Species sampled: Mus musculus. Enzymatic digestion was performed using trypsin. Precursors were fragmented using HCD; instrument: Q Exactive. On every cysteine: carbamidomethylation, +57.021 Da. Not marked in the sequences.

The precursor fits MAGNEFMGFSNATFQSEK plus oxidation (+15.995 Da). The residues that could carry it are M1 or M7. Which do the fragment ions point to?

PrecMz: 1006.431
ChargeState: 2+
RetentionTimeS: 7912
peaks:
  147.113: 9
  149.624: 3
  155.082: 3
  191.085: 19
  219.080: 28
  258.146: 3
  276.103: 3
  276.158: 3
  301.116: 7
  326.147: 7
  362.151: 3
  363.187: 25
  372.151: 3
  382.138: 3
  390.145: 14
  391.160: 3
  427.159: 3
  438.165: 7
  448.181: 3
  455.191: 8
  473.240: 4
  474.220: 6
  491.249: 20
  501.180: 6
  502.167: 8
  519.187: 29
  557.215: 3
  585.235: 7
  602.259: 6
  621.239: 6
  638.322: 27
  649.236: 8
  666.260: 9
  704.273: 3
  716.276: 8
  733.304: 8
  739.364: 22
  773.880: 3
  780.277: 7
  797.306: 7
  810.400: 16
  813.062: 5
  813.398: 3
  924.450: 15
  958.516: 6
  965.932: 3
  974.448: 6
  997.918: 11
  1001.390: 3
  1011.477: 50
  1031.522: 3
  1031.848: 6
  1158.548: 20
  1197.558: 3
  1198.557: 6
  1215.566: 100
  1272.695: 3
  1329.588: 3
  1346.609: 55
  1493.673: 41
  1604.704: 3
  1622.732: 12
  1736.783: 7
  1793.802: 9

Modified at M1: M(+15.99)AGNEFMGFSNATFQSEK. Putting the modification on M1 matches b5 at 519.187, y12 at 1346.609 and y13 at 1493.673; putting it on M7 does not.

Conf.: 0.99
Identified fragments: y11 = 1215.57, y12 = 1346.61, y9 = 1011.48, y13 = 1493.67, b5 = 519.19, b2 = 219.08, y5 = 638.32, y3 = 363.19, y6 = 739.36, y4 = 491.25, y10 = 1158.55, a2 = 191.09, y7 = 810.40, y8 = 924.45, b4 = 390.15, y14 = 1622.73, prec-NH3++ = 997.92, y1 = 147.11, y16 = 1793.80, b6 = 666.26, b5-NH3 = 502.17, b5-CH4SO = 455.19, b6-NH3 = 649.24, b7-CH4SO = 733.30, b7-NH3 = 780.28, b4-CH4SO = 326.15, b7 = 797.31, y15 = 1736.78, int GNE = 301.12, b6-CH4SO = 602.26, y4-NH3 = 474.22, y11-NH3 = 1198.56, b5-H2O = 501.18, y4-H2O = 473.24, b3 = 276.10, y14-H2O = 1604.70, y2-H2O = 258.15, a4 = 362.15, int NEF = 391.16, b2-CH4SO = 155.08, int GNEF = 448.18, y11-H2O = 1197.56, y12-NH3 = 1329.59, int AGNE = 372.15, b9 = 1001.39, y2 = 276.16